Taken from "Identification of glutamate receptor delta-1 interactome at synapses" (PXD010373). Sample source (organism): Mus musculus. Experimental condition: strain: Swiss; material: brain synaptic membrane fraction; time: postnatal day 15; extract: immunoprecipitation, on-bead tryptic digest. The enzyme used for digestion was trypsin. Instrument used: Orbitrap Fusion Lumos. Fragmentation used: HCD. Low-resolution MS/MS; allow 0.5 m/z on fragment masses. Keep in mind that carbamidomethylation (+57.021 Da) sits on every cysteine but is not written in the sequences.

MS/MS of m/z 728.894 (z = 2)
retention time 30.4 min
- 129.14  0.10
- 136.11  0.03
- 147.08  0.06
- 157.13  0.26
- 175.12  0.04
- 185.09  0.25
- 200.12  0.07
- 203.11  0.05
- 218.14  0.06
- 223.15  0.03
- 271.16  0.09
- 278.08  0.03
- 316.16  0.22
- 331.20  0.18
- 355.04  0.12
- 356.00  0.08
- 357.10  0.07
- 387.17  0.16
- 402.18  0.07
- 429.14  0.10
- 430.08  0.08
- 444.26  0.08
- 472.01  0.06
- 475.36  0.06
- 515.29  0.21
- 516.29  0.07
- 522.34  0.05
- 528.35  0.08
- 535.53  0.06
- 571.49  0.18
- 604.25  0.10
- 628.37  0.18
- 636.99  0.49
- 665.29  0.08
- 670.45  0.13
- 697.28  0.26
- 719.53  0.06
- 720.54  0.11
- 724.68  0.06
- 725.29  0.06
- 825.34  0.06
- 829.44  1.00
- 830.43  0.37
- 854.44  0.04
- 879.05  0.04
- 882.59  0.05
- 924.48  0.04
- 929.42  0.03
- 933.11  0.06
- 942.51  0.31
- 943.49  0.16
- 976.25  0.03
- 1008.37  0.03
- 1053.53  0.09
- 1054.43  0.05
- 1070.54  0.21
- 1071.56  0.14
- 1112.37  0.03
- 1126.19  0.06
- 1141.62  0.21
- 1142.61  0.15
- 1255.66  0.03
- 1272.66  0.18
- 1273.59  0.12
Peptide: AIMAQLPQEEKAK
Match probability: 99%
Mods: none | Monoisotopic mass: 1455.7755 Da | Intensity explained: 71% | Backbone bonds with an ion: 10 of 12 | Protein: Catenin alpha-2 (Ctnna2, Q61301) | Taxon: Mus musculus | Precursor neutral mass: 1455.773 Da
What each peak is:
129.14  y1-H2O
147.08  y1
157.13  a2
185.09  b2
200.12  y2-H2O
218.14  y2
316.16  b3
387.17  b4
472.01  y8²⁺
475.36  y4
515.29  b5
516.29  b5 M+1
571.49  y10²⁺
604.25  y5
628.37  b6
636.99  y11²⁺
725.29  b7
829.44  y7
830.43  y7 M+1
924.48  y8-H2O
942.51  y8
943.49  y8 M+1
1053.53  y9-NH3
1054.43  y9-NH3 M+1
1070.54  y9
1071.56  y9 M+1
1141.62  y10
1142.61  y10 M+1
1255.66  y11-NH3
1272.66  y11
1273.59  y11 M+1